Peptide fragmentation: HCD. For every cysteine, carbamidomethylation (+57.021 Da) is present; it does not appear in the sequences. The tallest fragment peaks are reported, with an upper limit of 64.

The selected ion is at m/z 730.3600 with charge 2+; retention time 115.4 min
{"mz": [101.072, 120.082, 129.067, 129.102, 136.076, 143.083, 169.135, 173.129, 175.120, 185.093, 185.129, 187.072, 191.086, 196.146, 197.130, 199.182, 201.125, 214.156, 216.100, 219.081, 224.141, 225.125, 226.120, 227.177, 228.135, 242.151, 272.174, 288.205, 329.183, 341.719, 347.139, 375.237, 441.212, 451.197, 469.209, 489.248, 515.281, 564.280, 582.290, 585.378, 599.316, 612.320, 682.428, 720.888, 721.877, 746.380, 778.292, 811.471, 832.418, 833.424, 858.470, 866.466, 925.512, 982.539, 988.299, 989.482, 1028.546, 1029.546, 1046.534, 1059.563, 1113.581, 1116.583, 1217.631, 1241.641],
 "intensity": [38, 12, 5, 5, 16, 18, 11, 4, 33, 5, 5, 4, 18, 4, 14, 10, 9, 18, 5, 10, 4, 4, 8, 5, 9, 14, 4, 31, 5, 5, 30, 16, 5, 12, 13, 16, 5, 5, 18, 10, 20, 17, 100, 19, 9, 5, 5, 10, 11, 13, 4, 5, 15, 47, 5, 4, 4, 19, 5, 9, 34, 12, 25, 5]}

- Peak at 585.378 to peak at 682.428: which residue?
  Gap: 97.050 | Match: proline (P) | Residue mass: 97.053

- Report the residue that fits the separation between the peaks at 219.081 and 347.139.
  The gap comes to 128.058. The residue that fits is glutamine (Q), residue mass 128.059.

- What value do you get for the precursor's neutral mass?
  1458.705 Da, i.e. (m/z − 1.00728) × 2.

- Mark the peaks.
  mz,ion
175.12,y1 +R
288.21,y2 +L
375.24,y3 +S
585.38,y5 +PI
682.43,y6 +P
341.72,y6^2
811.47,y7 +E
925.51,y8 +N
982.54,y9 +G
1113.58,y10 +M
1241.64,y11 +Q
219.08,b2 +SM
347.14,b3 +Q
778.29,b7
612.32,y11-H2O^2
191.09,a2
173.13,IS-CO internal
201.13,IS internal
101.07,immonium Q

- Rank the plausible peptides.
  SMQMGNEPPISLR
Conf.: 99%